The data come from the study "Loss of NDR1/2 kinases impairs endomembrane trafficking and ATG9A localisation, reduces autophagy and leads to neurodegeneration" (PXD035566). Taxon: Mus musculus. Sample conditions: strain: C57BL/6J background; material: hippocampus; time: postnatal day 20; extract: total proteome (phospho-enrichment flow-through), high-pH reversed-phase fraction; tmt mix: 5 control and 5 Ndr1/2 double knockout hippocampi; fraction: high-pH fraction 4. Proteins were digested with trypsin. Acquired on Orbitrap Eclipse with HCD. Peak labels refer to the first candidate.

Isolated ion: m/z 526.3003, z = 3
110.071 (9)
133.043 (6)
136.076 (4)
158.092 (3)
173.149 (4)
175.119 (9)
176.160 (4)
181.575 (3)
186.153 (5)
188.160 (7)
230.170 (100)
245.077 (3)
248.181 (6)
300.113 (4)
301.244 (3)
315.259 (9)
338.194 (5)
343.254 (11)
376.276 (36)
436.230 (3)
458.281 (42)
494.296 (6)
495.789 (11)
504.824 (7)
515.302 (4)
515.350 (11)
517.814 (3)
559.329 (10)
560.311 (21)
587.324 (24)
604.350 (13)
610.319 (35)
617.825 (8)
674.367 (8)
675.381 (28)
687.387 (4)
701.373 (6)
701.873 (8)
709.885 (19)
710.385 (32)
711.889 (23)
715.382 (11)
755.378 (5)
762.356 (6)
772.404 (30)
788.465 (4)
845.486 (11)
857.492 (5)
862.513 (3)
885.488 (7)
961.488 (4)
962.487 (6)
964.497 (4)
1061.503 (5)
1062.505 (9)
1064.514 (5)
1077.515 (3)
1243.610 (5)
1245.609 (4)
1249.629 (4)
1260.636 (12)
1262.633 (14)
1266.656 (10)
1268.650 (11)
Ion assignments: [(133.043, "imm(C(cam))"), (230.170, "intact tag"), (315.259, "a1"), (338.194, "y3-17^2"), (343.254, "b1"), (376.276, "y1"), (458.281, "b2"), (495.789, "y6^2"), (515.350, "y2-17"), (559.329, "a3"), (560.311, "y7^2"), (587.324, "b3"), (617.825, "y8^2"), (675.381, "y3-17"), (687.387, "a4"), (715.382, "b4"), (755.378, "b5-17"), (772.404, "b5"), (788.465, "y4-17"), (845.486, "y5-17"), (857.492, "a6"), (862.513, "y5"), (885.488, "b6")]
Possible identities: {"[TMT6plex]-LDEQGLC[Carbamidomethyl]RK[TMT6plex]": "99%"}
Formula: C61[13C]8H119N17[15N]2O20S
Theoretical neutral mass: 1575.8809 Da
Error: -1.1 ppm
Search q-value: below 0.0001
Residues whose order the peaks leave open: C7-R8